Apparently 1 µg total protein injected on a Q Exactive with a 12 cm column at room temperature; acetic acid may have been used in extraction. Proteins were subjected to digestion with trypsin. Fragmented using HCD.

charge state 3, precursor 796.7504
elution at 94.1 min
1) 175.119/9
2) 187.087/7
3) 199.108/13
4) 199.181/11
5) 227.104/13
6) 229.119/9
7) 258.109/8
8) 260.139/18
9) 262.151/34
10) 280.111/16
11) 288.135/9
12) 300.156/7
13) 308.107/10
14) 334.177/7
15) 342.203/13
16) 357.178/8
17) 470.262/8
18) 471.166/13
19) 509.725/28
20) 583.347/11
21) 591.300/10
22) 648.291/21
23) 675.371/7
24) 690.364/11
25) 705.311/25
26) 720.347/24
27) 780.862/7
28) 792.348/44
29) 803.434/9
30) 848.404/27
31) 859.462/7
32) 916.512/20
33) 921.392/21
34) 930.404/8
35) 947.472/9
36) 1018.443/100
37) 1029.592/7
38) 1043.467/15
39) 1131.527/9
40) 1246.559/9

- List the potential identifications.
  - LIGEAVLGYILDLPESGPSSDSR [0.99]

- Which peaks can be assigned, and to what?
  y1 at 175.119, y2 at 262.151, y6 at 648.291, y7 at 705.311, y8 at 792.348, y9 at 921.392, y10 at 1018.443, y10^2+ at 509.725, y11 at 1131.527, y12 at 1246.559, b6 at 583.347, b9 at 916.512, b10 at 1029.592, a2 at 199.181, int. PE-28 at 199.108, int. PE at 227.104, int. LD at 229.119, int. GEA at 258.109, int. IGE at 300.156, int. LGY at 334.177, int. ILD at 342.203, int. GEAV at 357.178

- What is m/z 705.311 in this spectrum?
  Identity of m/z 705.311: y7 - the last 7 residues (GPSSDSR), charge 1+.

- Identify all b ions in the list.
  b6, b9 and b10.